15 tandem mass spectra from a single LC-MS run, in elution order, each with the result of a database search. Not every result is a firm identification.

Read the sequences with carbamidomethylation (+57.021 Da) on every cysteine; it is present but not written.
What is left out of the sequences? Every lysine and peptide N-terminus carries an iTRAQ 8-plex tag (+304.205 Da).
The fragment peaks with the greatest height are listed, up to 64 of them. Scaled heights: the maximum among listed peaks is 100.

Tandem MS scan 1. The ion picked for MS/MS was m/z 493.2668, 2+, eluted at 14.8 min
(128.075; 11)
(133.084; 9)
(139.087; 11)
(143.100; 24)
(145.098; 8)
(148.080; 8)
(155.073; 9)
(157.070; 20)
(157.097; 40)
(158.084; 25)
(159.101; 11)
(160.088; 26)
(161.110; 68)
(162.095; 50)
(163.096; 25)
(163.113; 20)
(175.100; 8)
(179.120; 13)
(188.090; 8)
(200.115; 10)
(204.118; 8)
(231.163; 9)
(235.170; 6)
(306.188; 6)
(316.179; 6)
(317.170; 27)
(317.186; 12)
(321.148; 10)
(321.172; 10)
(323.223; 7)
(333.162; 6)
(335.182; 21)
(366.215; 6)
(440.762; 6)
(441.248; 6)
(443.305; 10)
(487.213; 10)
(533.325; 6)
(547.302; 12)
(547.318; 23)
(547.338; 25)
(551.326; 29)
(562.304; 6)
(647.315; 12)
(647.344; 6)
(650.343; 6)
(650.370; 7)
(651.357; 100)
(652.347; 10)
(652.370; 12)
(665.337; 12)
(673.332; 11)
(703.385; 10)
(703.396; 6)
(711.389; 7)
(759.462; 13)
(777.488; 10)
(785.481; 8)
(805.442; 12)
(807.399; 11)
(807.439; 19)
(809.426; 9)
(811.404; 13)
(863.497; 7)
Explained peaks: -
Call: unassigned

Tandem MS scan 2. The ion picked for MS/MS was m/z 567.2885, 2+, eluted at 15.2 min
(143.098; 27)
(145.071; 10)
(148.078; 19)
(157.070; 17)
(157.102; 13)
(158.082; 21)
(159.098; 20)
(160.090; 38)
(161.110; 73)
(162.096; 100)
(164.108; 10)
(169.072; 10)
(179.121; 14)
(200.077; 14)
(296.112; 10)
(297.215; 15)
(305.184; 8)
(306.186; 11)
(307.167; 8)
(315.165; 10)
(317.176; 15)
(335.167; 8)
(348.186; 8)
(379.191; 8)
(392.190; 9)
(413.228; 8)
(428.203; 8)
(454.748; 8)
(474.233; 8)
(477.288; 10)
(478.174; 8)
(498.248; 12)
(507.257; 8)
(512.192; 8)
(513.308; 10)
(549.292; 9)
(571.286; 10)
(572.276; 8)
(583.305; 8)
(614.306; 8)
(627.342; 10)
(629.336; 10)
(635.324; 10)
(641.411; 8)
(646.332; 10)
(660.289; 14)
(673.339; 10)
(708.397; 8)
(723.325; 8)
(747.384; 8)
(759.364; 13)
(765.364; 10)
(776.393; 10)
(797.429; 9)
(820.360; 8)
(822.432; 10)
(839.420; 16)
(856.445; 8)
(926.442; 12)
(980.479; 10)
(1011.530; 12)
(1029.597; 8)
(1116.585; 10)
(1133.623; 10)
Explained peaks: -
Call: unknown

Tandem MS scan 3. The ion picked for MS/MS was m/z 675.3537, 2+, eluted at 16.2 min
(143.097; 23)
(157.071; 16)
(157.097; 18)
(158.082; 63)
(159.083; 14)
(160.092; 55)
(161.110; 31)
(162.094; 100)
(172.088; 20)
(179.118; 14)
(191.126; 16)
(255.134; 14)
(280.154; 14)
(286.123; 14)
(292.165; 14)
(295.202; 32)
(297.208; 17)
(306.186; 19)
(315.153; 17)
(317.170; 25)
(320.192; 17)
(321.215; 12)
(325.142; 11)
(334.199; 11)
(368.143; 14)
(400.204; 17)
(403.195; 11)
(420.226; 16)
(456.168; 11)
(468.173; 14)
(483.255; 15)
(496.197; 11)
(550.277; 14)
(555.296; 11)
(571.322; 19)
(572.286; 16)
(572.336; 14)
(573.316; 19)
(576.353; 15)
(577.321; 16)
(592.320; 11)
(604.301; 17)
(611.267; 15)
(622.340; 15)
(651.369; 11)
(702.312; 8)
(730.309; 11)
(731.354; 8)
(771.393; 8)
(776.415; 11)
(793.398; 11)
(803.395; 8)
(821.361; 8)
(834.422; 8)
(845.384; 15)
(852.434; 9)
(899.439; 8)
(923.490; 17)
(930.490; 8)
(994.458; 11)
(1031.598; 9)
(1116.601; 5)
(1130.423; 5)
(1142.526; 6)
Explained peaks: -
Call: none found

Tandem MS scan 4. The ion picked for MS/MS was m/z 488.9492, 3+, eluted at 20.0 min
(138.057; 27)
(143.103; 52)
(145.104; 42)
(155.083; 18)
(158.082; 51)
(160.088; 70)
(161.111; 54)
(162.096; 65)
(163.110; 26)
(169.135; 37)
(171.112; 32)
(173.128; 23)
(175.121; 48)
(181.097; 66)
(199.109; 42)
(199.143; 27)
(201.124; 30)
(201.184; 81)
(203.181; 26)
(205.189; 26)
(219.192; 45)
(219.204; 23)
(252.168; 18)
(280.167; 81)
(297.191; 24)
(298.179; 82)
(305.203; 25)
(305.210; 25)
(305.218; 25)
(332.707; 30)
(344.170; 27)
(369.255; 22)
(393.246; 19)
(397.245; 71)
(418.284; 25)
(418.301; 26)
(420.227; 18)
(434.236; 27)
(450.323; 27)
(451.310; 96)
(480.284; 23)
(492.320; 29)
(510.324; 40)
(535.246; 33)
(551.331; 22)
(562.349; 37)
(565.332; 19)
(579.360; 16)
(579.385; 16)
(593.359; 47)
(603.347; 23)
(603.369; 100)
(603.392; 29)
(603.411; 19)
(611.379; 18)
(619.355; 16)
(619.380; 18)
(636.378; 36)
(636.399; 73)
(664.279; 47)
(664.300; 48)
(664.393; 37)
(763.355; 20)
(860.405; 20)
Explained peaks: -
Call: not identified

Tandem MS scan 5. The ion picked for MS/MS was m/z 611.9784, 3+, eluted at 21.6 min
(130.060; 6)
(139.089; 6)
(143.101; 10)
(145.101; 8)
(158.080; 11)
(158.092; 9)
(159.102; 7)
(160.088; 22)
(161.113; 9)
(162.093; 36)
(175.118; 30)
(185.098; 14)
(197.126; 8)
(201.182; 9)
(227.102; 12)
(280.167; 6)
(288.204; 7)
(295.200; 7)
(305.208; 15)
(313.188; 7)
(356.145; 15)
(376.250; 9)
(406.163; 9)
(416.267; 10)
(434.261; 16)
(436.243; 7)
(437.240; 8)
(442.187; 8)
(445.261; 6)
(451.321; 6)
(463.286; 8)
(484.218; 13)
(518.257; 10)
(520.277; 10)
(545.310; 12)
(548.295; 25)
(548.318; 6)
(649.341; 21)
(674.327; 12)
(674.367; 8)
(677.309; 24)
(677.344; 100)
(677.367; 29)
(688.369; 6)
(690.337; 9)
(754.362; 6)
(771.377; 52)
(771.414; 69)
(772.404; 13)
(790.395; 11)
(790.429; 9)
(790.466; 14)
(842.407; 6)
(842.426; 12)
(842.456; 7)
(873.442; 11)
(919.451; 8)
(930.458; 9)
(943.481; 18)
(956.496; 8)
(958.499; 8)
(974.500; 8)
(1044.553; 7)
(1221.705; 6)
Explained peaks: -
Call: unknown

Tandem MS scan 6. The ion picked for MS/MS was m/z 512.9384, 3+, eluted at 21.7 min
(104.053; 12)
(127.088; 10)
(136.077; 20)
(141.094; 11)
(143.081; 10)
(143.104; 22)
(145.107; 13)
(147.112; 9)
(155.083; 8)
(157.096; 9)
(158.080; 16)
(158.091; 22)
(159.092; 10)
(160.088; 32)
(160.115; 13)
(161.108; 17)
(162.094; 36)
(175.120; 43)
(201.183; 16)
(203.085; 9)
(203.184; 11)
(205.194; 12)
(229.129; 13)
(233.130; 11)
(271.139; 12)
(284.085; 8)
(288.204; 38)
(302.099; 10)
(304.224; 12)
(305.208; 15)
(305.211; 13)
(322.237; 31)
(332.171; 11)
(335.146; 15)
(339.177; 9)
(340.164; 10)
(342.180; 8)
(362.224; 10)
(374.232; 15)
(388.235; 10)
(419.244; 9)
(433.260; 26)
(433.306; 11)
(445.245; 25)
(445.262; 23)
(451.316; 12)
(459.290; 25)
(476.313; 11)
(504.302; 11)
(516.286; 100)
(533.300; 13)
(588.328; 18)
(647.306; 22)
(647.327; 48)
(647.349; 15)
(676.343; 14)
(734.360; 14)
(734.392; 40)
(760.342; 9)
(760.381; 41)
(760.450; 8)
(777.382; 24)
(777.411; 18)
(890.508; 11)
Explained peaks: -
Call: no reliable match

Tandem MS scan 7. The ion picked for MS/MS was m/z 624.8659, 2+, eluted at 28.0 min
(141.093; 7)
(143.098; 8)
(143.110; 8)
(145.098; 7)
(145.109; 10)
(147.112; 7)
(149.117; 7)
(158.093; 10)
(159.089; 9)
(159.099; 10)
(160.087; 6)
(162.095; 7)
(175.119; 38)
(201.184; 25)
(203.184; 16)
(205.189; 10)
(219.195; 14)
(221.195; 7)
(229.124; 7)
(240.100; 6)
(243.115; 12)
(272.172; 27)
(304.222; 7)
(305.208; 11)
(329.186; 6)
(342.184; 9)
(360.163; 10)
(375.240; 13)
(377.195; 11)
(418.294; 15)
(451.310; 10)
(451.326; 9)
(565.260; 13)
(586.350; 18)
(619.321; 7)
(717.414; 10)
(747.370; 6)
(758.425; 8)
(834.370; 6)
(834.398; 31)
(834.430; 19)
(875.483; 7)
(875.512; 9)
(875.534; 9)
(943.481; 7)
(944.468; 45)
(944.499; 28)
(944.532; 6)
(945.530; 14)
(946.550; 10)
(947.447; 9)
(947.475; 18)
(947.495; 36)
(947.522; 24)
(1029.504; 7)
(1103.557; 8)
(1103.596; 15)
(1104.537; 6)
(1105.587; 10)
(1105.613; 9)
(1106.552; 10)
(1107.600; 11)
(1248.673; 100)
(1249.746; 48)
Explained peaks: [(175.119, "y1"), (418.294, "b1"), (158.093, "y1-NH3")]
Call: LSGARGVER
Chance of being right: 0.35

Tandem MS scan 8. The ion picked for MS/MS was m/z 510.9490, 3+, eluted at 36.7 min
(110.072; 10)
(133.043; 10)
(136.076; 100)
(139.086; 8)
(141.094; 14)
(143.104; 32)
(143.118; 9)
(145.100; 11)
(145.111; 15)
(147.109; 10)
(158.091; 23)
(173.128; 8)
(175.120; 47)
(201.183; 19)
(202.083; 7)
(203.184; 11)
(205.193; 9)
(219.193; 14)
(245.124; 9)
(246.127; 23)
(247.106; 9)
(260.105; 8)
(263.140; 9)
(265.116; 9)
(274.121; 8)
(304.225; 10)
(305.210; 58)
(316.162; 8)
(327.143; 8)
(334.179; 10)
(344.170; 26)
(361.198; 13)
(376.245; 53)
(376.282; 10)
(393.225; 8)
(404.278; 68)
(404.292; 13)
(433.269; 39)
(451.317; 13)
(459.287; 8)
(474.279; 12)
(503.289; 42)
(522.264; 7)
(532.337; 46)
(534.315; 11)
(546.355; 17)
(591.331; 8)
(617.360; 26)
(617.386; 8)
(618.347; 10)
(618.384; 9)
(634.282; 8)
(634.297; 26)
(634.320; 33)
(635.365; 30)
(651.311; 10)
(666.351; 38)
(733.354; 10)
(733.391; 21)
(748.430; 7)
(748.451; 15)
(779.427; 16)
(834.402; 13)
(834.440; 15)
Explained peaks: -
Call: none found

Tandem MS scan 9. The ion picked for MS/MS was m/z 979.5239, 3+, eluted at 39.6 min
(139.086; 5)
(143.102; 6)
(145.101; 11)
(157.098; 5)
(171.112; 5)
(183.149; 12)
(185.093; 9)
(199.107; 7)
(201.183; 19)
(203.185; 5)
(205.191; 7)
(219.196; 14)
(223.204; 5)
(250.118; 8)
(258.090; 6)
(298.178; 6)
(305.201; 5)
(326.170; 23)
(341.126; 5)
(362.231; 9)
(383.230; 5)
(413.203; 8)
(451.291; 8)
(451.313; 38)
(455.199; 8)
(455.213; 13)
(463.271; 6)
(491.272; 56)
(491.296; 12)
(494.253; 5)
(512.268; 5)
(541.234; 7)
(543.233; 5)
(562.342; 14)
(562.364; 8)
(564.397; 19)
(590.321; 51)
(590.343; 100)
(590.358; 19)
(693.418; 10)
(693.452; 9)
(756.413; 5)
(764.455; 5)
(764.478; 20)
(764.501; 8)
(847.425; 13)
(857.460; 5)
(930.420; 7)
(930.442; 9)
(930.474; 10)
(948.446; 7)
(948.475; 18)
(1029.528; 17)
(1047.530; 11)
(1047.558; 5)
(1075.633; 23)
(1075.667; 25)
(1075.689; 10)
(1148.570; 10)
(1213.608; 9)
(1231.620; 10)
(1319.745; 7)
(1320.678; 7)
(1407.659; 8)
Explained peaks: -
Call: unassigned

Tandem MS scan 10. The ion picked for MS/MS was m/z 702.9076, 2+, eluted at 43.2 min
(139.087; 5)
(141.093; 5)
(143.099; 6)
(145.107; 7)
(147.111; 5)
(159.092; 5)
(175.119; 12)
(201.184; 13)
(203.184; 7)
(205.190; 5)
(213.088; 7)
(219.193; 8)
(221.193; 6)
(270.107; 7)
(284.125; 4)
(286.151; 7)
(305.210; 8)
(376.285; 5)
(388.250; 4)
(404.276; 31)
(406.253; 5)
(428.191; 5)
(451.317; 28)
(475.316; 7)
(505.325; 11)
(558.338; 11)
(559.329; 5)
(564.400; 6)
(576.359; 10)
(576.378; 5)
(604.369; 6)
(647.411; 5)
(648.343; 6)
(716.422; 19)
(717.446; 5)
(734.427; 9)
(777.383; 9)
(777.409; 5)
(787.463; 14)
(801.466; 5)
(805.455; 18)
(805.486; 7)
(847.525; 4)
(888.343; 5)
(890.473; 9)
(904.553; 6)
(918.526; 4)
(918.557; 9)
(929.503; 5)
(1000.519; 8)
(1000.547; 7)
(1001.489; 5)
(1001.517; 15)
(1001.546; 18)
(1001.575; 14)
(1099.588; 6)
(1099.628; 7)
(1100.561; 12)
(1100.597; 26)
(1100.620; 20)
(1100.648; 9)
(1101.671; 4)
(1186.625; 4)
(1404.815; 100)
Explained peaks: -
Call: none found

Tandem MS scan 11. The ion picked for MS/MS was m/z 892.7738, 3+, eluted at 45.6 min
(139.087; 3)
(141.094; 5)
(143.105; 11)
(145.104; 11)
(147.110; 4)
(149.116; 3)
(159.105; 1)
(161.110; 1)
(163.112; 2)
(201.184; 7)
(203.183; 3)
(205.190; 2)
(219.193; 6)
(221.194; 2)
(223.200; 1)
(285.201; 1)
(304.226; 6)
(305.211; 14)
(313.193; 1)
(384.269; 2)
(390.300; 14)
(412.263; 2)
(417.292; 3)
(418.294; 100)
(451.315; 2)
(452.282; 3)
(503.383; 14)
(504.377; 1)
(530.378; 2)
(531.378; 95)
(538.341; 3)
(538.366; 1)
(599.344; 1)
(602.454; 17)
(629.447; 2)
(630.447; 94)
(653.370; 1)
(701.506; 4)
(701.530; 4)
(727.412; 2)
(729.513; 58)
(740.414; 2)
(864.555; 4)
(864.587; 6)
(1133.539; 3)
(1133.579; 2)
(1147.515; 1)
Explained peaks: [(305.211, "whole tag"), (452.282, "b1"), (538.341, "y2"), (1133.539, "b7"), (451.315, "y1"), (727.412, "b3"), (599.344, "b2")]
Call: FFQSFGDLSSADAIM(+15.99)SNSK
Chance of being right: 0.90
Monoisotopic mass: 2675.3362 Da
Matched intensity: 5%
Backbone bonds with an ion: 6 of 18

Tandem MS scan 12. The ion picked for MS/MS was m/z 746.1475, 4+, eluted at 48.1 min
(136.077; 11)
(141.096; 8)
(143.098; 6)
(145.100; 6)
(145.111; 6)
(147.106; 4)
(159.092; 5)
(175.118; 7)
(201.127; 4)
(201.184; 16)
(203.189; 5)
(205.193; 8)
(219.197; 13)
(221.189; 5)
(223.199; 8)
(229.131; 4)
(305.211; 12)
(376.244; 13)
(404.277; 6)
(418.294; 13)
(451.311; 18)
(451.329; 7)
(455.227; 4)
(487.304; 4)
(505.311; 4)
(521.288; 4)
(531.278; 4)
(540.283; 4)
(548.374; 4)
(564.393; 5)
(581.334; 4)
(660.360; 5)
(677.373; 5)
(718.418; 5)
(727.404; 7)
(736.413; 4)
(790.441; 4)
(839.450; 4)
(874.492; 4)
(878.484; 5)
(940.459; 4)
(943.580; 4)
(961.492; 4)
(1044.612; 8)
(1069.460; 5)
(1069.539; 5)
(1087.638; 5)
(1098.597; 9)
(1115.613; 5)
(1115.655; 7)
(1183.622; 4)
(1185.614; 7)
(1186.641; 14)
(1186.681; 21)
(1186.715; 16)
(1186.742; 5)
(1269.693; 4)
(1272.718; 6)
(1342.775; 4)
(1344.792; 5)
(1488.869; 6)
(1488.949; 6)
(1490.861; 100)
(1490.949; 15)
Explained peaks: -
Call: no peptide assigned

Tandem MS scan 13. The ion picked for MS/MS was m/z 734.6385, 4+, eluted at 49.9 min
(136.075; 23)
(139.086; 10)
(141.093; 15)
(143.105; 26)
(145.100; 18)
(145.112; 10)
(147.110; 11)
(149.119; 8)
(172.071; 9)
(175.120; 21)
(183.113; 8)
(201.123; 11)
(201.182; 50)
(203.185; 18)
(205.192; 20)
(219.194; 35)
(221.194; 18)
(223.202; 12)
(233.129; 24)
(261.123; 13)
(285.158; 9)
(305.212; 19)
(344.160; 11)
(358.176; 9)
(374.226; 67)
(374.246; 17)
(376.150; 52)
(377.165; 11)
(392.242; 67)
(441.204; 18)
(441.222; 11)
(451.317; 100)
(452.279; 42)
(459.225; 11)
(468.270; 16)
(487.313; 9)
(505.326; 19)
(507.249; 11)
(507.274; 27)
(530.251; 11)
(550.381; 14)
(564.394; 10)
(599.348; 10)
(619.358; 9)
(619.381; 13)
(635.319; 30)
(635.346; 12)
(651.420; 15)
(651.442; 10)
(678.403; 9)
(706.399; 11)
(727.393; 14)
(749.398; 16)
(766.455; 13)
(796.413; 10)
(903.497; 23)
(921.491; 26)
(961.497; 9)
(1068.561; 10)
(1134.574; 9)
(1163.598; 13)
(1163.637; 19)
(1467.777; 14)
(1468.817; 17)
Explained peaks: [(451.317, "y1"), (392.242, "b1"), (376.150, "internal PYD"), (921.491, "b6"), (136.075, "Imm-Y"), (1163.637, "b8-H2O"), (305.212, "whole tag"), (749.398, "b4"), (766.455, "y4"), (1068.561, "b7"), (564.394, "y2"), (358.176, "internal PPY")]
Call: SPPYTAFLGNLPYDVTEDSIK
Chance of being right: 0.90
Monoisotopic mass: 2934.5476 Da
Matched intensity: 29%
Backbone bonds with an ion: 7 of 20

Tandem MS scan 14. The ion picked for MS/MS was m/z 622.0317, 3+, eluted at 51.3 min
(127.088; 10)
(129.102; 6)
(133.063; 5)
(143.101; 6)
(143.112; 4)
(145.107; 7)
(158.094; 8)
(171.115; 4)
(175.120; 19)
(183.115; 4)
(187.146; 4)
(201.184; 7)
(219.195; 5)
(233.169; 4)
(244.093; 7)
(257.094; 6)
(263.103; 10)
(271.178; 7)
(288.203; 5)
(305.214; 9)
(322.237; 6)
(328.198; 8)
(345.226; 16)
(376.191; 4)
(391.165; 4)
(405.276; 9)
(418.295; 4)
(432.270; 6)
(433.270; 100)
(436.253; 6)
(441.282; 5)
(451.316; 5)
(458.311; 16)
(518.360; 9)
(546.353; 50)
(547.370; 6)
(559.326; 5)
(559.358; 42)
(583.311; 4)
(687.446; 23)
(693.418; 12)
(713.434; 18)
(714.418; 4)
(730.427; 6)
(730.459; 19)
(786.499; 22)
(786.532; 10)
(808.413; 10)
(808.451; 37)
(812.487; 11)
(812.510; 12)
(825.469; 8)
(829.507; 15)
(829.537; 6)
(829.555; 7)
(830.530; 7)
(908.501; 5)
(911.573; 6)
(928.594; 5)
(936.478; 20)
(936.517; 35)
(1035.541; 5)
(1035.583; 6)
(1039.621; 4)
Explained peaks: -
Call: none found

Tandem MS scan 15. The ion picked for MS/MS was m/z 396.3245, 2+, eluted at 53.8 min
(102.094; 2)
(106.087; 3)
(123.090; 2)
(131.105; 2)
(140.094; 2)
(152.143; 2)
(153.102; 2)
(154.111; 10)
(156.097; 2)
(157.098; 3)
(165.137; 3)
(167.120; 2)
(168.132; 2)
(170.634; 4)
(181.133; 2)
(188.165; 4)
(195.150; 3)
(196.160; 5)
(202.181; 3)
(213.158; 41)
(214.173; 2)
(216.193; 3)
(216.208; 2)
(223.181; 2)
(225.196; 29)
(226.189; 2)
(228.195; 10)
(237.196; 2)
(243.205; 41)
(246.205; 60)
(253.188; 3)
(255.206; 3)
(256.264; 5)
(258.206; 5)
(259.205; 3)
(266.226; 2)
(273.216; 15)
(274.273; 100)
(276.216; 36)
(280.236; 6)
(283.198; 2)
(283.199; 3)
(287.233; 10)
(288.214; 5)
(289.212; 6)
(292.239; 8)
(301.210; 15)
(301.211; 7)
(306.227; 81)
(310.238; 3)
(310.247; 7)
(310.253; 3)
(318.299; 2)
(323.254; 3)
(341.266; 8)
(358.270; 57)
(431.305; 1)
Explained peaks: -
Call: not identified

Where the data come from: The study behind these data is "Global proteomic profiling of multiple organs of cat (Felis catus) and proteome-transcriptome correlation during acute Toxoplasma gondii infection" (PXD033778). Organism: Felis catus. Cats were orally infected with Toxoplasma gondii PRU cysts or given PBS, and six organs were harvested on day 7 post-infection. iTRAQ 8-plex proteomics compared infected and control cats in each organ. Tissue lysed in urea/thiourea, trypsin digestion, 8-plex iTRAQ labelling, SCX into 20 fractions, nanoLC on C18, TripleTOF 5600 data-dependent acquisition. The sample: time: 7 days post-infection. The peptides result from digestion with trypsin. Note that the instrument was TripleTOF 5600.